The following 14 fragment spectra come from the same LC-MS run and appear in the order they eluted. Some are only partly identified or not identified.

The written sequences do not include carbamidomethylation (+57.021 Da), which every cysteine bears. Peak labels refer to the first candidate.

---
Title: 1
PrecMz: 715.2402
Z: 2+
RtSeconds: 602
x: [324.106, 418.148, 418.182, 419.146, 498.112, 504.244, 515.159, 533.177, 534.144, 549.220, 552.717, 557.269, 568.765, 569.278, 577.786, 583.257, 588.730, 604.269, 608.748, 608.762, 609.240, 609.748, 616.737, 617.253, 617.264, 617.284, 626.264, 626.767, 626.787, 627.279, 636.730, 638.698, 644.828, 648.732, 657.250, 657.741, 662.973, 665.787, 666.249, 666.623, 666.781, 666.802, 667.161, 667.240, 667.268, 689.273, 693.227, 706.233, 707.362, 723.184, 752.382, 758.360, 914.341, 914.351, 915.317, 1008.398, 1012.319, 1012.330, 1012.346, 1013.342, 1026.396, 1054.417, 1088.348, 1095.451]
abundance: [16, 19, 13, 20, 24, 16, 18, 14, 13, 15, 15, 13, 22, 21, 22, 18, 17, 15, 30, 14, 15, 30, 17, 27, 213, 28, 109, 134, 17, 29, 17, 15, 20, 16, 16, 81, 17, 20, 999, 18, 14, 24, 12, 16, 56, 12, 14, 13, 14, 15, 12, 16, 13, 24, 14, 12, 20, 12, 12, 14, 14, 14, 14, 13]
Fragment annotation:
- 418.148: y2 +Y[+79.9663]R
- 533.177: y3 +D
- 689.273: y4 +R
- 324.106: b2 +S[+79.9663]R
- 1012.330: b7
- 515.159: y3-H2O
- 1008.398: y7-H3PO4
- 1088.348: y7-H2O
- 723.184: b5-H2O
- 914.351: b7-H3PO4
- 666.249: parent-H3PO4^2
- 706.233: parent-H2O^2
- 1013.342: b7 M+1
Ranking: {"S[+79.9663]RS[+79.9663]YSRDY[+79.9663]R": 0.15, "S[+79.9663]RSYS[+79.9663]RDY[+79.9663]R": 0.15, "S[+79.9663]RSY[+79.9663]SRDY[+79.9663]R": 0.05, "anything else": 0.65}
The peaks do not settle the modification site.

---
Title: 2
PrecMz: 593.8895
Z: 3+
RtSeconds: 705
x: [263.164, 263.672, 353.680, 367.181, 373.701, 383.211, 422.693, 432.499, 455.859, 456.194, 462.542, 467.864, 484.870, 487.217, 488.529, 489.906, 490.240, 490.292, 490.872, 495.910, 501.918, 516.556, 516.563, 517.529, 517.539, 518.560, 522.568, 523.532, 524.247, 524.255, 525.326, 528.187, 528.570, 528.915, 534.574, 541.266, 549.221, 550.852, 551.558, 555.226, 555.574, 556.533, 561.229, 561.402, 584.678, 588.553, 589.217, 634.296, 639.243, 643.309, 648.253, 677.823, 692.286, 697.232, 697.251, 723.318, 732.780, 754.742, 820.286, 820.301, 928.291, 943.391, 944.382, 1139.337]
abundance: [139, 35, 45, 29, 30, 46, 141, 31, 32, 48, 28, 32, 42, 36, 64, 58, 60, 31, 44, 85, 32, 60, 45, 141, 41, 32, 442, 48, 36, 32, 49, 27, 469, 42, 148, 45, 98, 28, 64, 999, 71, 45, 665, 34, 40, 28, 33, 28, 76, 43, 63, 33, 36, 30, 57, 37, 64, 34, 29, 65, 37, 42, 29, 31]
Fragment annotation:
- 525.326: y4
- 263.164: y4^2
- 353.680: y5^2 +T[+79.9663]
- 697.232: y10^2
- 524.247: b5
- 820.286: b7 +S[+79.9663]E
- 754.742: b12^2
- 648.253: y10-H3PO4^2
- 561.229: parent-H3PO4^3
Ranking: {"LSGEHS[+79.9663]ESS[+79.9663]T[+79.9663]PRPR": 0.20, "LSGEHS[+79.9663]ES[+79.9663]ST[+79.9663]PRPR": 0.20, "anything else": 0.60}
The peaks do not settle the modification site.

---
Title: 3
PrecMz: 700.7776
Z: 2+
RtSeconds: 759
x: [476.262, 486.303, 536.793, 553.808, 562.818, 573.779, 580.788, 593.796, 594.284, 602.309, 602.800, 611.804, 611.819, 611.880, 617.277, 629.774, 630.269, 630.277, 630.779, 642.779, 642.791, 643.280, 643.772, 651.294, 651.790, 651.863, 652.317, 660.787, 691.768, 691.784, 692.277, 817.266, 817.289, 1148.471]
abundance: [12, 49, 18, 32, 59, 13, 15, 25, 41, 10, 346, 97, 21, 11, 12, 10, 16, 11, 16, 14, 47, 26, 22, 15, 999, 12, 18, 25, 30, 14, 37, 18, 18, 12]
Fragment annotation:
- 486.303: y4
- 617.277: y9^2
- 817.289: y6-NH3
- 817.266: b6-H3PO4
- 651.790: parent-H3PO4^2
- 691.768: parent-H2O^2
- 692.277: parent-NH3^2
Ranking: {"S[+79.9663]RSRT[+79.9663]S[+79.9663]PITR": 0.20, "S[+79.9663]RS[+79.9663]RTS[+79.9663]PITR": 0.15, "anything else": 0.65}
The peaks do not settle the modification site.

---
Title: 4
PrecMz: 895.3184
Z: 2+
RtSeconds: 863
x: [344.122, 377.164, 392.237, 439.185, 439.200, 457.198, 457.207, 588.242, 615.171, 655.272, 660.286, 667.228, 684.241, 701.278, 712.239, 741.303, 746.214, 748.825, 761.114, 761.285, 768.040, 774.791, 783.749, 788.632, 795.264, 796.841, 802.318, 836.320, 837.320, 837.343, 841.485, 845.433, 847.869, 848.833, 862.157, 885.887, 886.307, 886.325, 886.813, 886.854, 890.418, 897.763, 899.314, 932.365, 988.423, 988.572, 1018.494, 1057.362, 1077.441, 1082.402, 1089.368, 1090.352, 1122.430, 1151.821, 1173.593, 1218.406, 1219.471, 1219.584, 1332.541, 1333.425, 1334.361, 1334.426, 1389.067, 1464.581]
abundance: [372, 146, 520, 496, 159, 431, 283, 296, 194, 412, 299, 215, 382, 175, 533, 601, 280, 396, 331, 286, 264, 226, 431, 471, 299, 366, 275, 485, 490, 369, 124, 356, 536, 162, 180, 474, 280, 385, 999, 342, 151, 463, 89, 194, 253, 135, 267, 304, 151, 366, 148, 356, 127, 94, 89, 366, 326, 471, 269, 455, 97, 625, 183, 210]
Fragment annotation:
- 377.164: y3 +DDK
- 1089.368: y9
- 1218.406: y10 +E
- 1333.425: y11 +D
- 667.228: y11^2
- 344.122: b3 +NDN
- 457.207: b4 +I
- 701.278: b6 +DE
- 802.318: b7 +T
- 761.285: y7-H3PO4
- 439.200: b4-H2O
- 684.241: b6-NH3
- 886.307: parent-H2O^2
- 886.813: parent-NH3^2
- 1334.426: y11 M+1
Ranking: {"NDNIDETEGS[+79.9663]EEDDK": 0.95}
Explained intensity: 25% | Bonds covered: 6 of 14 | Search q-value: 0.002 | Protein's organism: Homo sapiens

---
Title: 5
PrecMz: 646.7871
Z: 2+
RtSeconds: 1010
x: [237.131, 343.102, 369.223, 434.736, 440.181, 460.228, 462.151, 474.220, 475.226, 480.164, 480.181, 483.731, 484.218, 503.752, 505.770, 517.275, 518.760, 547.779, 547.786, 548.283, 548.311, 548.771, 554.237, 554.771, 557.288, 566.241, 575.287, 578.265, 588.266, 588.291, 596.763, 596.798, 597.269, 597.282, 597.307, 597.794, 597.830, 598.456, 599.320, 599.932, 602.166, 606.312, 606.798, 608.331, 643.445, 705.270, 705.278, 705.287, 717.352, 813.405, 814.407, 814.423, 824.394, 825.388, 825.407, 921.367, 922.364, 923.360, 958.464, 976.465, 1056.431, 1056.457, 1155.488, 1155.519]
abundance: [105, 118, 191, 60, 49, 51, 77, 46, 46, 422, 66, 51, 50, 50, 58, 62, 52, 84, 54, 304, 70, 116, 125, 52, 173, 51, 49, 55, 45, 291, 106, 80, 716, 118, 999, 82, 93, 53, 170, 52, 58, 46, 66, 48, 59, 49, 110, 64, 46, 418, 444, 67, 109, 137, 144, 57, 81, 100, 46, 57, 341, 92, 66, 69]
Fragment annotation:
- 588.291: y5
- 813.405: y7 +PQ
- 1056.431: y8 +Y[+79.9663]
- 1155.488: y9 +V
- 578.265: y9^2
- 237.131: b2 +HV
- 480.164: b3 +Y[+79.9663]
- 705.278: b5 +PQ
- 474.220: y4-NH3
- 462.151: b3-H2O
- 597.794: parent-H3PO4^2
Ranking: {"HVY[+79.9663]PQPGMQR": 0.45, "anything else": 0.55}

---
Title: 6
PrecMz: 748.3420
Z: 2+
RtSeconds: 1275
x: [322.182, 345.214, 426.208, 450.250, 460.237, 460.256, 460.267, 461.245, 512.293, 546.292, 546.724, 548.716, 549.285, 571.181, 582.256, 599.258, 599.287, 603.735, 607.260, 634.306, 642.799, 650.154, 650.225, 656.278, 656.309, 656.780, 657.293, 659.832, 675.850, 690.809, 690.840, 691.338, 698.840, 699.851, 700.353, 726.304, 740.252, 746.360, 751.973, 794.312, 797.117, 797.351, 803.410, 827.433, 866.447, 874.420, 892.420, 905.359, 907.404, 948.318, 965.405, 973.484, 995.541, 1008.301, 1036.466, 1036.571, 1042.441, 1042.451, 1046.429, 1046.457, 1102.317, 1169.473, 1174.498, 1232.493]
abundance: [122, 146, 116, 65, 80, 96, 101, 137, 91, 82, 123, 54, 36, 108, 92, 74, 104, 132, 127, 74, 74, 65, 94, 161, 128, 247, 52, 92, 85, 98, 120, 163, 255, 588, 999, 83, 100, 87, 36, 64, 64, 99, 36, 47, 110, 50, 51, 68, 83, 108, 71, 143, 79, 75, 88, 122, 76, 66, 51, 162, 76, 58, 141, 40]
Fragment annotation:
- 460.237: y4
- 803.410: y7 +TLE
- 1046.457: y8 +Y[+79.9663]
- 1174.498: y9 +Q
- 656.278: y10^2 +H
- 322.182: b3 +ALH
- 450.250: b4 +Q
- 794.312: b6 +Y[+79.9663]T
- 907.404: b7 +L
- 1036.466: b8 +E
- 656.780: y10^2 M+1
Ranking: {"ALHQY[+79.9663]TLEPSEK": 0.80, "anything else": 0.20}

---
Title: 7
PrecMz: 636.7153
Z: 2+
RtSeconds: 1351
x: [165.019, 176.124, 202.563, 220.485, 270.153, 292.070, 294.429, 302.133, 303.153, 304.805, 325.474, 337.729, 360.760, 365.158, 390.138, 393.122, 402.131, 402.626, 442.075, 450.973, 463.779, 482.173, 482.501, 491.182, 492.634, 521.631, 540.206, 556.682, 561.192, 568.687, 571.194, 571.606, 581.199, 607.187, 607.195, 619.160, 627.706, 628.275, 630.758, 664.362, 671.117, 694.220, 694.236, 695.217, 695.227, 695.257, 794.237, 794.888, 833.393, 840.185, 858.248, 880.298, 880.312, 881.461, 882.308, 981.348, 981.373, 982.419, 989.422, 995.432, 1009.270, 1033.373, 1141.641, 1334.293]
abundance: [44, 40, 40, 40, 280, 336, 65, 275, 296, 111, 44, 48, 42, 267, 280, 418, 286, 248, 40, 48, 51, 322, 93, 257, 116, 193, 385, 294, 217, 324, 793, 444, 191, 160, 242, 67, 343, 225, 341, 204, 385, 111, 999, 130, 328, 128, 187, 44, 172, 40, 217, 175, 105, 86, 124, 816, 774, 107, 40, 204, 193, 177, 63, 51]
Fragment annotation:
- 607.195: y4
- 694.220: y5 +S
- 880.312: y6 +W
- 981.348: y7 +T
- 491.182: y7^2
- 571.194: y8^2 +C
- 393.122: b3 +MCT
- 482.173: y7-H2O^2
- 561.192: b4-H2O
- 627.706: parent-H2O^2
Ranking: {"MCTWSY[+79.9663]CGK": 0.98}
Explained intensity: 26% | Bonds covered: 5 of 8 | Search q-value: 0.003 | Protein's organism: Homo sapiens

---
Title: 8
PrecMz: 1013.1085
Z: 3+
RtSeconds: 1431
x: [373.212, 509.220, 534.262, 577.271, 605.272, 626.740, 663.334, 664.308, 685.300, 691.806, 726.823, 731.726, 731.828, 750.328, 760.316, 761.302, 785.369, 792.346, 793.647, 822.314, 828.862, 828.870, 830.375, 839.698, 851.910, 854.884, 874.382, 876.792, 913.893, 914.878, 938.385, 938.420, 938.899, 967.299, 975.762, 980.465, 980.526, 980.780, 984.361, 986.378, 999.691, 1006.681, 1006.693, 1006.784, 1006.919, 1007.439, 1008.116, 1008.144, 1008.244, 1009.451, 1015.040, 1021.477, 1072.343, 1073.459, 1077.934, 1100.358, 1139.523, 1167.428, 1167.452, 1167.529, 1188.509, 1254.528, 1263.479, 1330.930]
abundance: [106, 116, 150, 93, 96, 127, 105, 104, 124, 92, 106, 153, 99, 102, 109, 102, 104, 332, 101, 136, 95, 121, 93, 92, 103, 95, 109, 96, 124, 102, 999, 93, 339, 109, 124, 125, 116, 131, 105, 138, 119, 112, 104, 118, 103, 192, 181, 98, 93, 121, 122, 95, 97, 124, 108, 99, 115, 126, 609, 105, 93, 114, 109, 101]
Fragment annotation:
- 534.262: y5
- 792.346: y7 +EE
- 828.870: b16^2
- 605.272: b6-H2O
- 851.910: b18-H3PO4^2
- 980.465: parent-H3PO4^3
- 1007.439: parent-NH3^3
Ranking: {"TTPDHAPLS[+79.9663]PQSSVASSGSEQTEEQGSSR": 0.15, "TT[+79.9663]PDHAPLSPQSSVASSGSEQTEEQGSSR": 0.15, "T[+79.9663]TPDHAPLSPQSSVASSGSEQTEEQGSSR": 0.15, "anything else": 0.55}
The peaks do not settle the modification site.

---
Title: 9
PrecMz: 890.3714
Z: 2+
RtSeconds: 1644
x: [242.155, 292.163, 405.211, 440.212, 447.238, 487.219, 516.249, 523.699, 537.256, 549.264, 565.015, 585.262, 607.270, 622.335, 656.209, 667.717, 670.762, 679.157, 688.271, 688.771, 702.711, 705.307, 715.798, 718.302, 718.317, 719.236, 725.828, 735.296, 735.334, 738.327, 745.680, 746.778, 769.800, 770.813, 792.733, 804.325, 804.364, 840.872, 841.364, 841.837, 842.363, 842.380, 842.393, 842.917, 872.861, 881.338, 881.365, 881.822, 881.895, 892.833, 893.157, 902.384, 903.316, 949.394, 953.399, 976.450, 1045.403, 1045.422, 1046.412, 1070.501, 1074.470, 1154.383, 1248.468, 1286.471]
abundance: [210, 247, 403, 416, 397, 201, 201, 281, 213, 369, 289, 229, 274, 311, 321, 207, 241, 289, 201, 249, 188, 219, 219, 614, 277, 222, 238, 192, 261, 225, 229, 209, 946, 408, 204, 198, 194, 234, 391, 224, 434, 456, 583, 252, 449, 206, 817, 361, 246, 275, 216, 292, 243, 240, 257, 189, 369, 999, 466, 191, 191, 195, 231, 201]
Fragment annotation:
- 447.238: y4
- 804.325: y6 +NY[+79.9663]
- 1045.422: y9 +PSG
- 688.271: y12^2 +QSD
- 769.800: y13^2 +Y
- 242.155: b2 +QL
- 405.211: b3 +Y
- 735.334: b6 +QSD
- 976.450: b9 +PSG
- 516.249: b4-NH3
- 718.302: b6-NH3
- 902.384: b8-NH3
- 881.365: parent-H2O^2
- 656.209: int. PSGNY[+79.9663]G
- 688.771: y12^2 M+1
Ranking: {"QLYQSDPSGNY[+79.9663]GGWK": 0.45, "anything else": 0.55}

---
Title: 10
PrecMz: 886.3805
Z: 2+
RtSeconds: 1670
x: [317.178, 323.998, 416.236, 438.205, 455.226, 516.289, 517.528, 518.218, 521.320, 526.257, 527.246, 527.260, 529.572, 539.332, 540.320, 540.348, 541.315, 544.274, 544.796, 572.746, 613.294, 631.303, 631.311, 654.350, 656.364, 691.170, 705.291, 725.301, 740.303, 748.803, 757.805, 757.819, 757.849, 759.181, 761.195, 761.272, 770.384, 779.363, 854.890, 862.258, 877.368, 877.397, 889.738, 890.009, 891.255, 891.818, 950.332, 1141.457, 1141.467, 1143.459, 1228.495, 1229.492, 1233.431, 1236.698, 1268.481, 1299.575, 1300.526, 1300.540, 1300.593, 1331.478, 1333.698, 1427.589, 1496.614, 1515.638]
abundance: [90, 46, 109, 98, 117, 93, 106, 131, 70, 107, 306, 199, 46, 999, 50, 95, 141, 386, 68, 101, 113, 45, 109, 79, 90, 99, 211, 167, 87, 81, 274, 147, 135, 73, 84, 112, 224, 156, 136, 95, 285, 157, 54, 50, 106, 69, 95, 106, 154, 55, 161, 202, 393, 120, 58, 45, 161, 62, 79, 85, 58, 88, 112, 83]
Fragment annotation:
- 539.332: y5
- 654.350: y6 +D
- 1141.457: y9 +EY[+79.9663]D
- 1228.495: y10 +S
- 1427.589: y12 +QA
- 757.805: y13^2 +S
- 544.274: b6
- 631.303: b7 +S
- 1233.431: b11
- 705.291: y12-H2O^2
- 1496.614: y13-H2O
- 748.803: y13-H2O^2
- 455.226: b5-H2O
- 526.257: b6-H2O
- 527.246: b6-NH3
- 613.294: b7-H2O
- 877.368: parent-H2O^2
- 1229.492: y10 M+1
Ranking: {"SGISQASEY[+79.9663]DDPPGLR": 0.90}
Explained intensity: 47% | Bonds covered: 6 of 15 | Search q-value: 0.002 | Protein's organism: Homo sapiens

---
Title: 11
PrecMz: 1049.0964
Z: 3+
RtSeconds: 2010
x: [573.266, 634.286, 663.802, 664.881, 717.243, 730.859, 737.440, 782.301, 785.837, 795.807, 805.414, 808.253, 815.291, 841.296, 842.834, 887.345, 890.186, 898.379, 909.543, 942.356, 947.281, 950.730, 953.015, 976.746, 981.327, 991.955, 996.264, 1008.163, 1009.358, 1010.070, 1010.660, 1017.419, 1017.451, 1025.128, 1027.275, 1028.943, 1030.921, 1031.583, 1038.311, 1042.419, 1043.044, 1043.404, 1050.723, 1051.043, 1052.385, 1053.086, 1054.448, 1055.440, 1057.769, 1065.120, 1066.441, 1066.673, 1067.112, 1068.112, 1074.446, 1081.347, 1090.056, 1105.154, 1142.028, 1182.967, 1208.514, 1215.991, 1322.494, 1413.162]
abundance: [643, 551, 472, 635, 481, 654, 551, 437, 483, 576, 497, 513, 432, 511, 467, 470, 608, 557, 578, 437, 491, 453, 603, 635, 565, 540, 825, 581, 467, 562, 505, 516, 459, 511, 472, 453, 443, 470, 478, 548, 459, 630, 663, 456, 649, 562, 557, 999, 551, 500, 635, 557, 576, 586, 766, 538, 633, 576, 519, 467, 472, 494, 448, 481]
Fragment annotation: no assignments
Ranking: {"SGLDDVEASSSYSNEQQLCPY[+79.9663]AAAGECR selected as M+1": 0.20, "S[+79.9663]GLDDVEASSSYSNEQQLCPYAAAGECR selected as M+1": 0.15, "SGLDDVEASSSY[+79.9663]SNEQQLCPYAAAGECR selected as M+1": 0.05, "anything else": 0.60}
The peaks do not settle the modification site.

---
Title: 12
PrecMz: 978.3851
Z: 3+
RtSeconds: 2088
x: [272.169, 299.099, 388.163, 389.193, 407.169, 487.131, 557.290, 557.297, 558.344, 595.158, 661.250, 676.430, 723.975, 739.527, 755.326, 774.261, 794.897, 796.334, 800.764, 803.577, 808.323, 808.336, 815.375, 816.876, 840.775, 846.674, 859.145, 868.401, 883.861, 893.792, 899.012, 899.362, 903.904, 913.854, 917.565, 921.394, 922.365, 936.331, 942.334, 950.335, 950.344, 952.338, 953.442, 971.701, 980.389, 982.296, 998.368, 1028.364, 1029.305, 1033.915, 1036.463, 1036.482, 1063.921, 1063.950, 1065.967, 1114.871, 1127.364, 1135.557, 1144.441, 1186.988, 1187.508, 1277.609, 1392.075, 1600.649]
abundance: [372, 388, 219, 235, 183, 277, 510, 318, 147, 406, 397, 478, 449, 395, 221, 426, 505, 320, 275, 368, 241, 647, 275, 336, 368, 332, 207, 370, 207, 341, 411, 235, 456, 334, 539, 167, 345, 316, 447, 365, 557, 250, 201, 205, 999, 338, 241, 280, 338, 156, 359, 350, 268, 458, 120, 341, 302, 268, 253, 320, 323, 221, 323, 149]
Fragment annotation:
- 272.169: y2 +PR
- 808.323: y6
- 921.394: y7 +L
- 903.904: y15^2
- 953.442: y16^2 +V
- 1127.364: b8
- 800.764: b12^2
- 893.792: b14^2 +GE
- 950.335: b15^2 +I
- 815.375: y14-NH3^2
- 998.368: b16-NH3^2
Ranking: {"DHQDY[+79.9663]CEVCQQGGEIILCDTCPR": 0.75, "anything else": 0.25}

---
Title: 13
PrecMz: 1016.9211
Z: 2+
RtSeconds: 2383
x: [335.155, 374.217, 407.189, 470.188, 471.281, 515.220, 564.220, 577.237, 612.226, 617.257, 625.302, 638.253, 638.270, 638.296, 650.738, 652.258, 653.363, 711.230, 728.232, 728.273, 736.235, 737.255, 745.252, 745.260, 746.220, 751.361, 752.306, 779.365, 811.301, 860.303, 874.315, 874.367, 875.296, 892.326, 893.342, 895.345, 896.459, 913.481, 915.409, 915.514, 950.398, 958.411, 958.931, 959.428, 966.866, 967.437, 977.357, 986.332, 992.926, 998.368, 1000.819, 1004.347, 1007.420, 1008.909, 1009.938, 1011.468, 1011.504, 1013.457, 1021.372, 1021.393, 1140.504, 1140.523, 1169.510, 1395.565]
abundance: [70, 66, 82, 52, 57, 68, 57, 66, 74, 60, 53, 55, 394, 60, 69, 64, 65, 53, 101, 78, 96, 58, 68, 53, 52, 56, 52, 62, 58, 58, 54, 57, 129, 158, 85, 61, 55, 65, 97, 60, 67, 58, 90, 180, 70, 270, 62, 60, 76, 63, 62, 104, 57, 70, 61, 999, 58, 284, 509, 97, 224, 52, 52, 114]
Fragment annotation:
- 374.217: y3 +QAR
- 638.270: y5 +S[+79.9663]P
- 751.361: y6 +L
- 1011.468: y8 +PY
- 1140.504: y9 +E
- 515.220: b5
- 745.260: b7 +DD
- 892.326: b8 +F
- 1021.372: b9 +E
- 653.363: y6-H3PO4
- 913.481: y8-H3PO4
- 950.398: y16-NH3^2
- 612.226: b6-H2O
- 728.232: b7-NH3
- 874.315: b8-H2O
- 875.296: b8-NH3
- 1004.347: b9-NH3
- 967.437: parent-H3PO4^2
- 1007.420: parent-H2O^2
Ranking: {"DGLNDDDFEPYLS[+79.9663]PQAR selected as M+1": 0.85, "anything else": 0.15}
Explained intensity: 52% | Bonds covered: 7 of 16

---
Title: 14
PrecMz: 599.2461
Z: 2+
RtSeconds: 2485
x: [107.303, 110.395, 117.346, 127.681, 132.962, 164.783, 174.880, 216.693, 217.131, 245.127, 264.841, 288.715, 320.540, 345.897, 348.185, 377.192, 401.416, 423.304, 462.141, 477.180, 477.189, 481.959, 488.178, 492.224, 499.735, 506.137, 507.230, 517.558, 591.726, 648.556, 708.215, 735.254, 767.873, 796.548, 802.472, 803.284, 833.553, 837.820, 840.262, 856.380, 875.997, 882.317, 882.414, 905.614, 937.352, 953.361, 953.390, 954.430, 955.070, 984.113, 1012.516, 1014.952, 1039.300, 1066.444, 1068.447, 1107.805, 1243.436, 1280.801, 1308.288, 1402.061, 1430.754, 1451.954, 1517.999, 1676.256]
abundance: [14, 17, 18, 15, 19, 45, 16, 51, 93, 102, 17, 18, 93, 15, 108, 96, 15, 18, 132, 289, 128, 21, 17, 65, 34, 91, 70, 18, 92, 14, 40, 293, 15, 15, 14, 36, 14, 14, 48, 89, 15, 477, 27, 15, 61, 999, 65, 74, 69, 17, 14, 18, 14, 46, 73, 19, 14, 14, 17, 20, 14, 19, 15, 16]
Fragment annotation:
- 377.192: y3 +MAR
- 492.224: y4 +D
- 735.254: y5 +Y[+79.9663]
- 882.317: y6 +F
- 953.361: y7 +A
- 477.180: y7^2
- 1066.444: y8 +I
- 245.127: b2 +MI
- 803.284: b6-H2O
- 462.141: int. AFY[+79.9663]
Ranking: {"MIAFY[+79.9663]DMAR": 0.99}
Explained intensity: 57% | Bonds covered: 6 of 8 | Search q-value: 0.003 | Protein's organism: Homo sapiens

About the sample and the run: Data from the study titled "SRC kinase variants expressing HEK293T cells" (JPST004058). Sample organism: Homo sapiens. Sample details: strain: HEK293T; material: cell lysate; extract: TiO2 phosphopeptide enrichment. Peptides were produced with trypsin as the protease.